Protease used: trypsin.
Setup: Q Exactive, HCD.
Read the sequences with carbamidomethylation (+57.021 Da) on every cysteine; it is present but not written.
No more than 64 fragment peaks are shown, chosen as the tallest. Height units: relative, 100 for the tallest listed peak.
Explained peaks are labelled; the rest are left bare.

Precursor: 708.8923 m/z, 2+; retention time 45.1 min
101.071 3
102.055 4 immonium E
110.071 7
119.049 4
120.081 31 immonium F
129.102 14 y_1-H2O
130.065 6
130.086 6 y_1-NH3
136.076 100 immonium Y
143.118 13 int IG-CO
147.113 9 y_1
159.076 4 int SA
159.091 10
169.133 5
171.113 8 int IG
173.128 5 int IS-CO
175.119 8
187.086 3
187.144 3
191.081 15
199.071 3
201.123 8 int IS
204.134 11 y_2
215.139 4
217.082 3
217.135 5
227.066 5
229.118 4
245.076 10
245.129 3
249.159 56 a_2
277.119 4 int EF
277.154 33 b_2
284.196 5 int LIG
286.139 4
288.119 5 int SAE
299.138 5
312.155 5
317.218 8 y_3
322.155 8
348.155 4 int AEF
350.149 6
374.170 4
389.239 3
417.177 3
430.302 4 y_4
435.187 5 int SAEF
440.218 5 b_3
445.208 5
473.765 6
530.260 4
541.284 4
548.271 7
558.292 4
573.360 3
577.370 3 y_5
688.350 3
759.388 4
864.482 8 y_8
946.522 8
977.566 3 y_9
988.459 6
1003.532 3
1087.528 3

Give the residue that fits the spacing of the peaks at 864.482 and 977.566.
Between the peaks lies a gap of 113.084, matching leucine or isoleucine (L/I), for which the residue mass is 113.084.

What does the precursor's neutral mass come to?
Mass (neutral) 1415.770 Da, computed as (m/z − 1.00728) × 2.

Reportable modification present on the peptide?
The answer is no.

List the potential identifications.
LYYISAEFLIGK
Assignment confidence: firm, 99%

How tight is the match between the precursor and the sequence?
Using the theoretical m/z of 708.8923, one obtains an error of 0.0 ppm.